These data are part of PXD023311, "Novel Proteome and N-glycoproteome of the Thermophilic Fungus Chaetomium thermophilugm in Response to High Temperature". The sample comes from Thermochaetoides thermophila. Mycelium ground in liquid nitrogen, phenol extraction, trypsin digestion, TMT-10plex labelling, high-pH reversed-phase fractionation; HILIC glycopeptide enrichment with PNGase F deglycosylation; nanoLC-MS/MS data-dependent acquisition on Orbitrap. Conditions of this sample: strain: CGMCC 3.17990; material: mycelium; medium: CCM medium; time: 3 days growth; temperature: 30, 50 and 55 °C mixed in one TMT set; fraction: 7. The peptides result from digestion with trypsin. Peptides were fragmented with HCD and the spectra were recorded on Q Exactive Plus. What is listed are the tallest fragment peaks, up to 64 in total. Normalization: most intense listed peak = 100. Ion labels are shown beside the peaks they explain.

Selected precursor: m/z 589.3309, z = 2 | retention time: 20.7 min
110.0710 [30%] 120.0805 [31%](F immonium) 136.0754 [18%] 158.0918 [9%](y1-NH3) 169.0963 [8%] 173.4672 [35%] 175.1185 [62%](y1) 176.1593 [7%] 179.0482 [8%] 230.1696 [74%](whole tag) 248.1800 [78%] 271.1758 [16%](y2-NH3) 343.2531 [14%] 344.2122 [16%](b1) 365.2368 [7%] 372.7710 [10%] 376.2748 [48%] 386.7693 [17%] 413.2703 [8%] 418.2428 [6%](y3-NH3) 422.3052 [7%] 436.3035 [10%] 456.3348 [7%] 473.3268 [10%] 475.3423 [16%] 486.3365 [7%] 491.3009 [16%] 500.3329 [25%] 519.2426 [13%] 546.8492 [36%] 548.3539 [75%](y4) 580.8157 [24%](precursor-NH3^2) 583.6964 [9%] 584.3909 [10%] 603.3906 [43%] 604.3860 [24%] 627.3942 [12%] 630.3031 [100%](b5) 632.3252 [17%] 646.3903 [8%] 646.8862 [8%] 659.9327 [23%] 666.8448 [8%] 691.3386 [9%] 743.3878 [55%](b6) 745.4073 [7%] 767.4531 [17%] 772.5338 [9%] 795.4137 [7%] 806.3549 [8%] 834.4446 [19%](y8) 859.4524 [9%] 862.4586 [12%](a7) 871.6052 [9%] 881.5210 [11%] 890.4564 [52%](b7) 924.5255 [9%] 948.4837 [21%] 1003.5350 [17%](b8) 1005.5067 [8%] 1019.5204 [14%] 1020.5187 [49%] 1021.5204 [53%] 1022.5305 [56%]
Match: [+229.1629]-NGGGDLFLR, almost certain
Modified residues: a TMT 6/10/11-plex tag on the N-terminus; Formula: C49[13C]4H85N14[15N]O15; Intensity explained: 39%; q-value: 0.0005; Protein: ubiquitinyl hydrolase 1 (CTHT_0061210, G0SF90); Protein positions: 1186-1194; Measured neutral mass: 1176.647 Da; Residues whose order the peaks leave open: G2-D5